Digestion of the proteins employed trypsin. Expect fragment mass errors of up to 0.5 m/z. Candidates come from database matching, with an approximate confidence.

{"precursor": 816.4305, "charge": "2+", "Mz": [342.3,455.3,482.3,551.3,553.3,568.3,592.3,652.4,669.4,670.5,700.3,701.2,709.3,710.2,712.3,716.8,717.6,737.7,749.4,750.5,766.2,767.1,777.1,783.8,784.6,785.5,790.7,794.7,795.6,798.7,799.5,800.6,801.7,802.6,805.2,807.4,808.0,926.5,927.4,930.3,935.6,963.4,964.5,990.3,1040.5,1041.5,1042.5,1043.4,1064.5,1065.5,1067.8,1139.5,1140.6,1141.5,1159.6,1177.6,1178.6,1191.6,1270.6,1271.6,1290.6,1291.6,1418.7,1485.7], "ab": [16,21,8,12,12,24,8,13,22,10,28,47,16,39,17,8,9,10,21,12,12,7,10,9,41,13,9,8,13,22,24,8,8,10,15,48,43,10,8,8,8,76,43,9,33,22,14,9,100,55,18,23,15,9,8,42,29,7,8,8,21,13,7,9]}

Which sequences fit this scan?
NVQILTPYYVYMK
Posterior probability: 99%

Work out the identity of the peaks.
y8 at 1064.5 | y7 at 963.4 | y8+i at 1065.5 | p-18^2 at 807.4 | y7+i at 964.5 | y9 at 1177.6 | y11^2 at 710.2 | y9+i at 1178.6 | b5 at 568.3 | b6 at 669.4 | b4 at 455.3 | y10 at 1290.6 | b7-17 at 749.4 | b3 at 342.3 | y10+i at 1291.6 | b6-17 at 652.4 | b5-17 at 551.3 | b7-17+i at 750.5 | b6+i at 670.5 | b12 at 1485.7 | y7^2 at 482.3 | y9-18 at 1159.6 | y11 at 1418.7 | b10 at 1191.6

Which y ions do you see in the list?
y7, y8, y9, y10 and y11.

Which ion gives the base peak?
The peak at m/z 1064.5 is the ion y8, which here means the last 8 residues (TPYYVYMK), charge 1+.

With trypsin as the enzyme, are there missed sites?
None were missed.